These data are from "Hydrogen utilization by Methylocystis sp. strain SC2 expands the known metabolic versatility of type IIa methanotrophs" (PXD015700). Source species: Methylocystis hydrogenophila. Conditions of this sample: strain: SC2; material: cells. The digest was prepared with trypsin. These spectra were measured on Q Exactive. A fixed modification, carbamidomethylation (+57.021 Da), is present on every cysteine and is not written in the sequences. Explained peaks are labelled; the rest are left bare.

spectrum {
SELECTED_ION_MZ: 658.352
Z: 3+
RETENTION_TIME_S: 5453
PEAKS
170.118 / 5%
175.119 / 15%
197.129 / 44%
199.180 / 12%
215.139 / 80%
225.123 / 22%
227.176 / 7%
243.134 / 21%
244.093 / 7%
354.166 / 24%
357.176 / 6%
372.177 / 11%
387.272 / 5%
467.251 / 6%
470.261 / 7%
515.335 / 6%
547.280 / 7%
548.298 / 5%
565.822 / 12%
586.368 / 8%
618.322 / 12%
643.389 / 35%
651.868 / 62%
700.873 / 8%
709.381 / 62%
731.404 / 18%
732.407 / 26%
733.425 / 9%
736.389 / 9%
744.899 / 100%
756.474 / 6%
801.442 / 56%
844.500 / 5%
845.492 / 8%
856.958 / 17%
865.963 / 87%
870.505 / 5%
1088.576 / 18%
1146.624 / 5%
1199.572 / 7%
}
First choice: no reliable match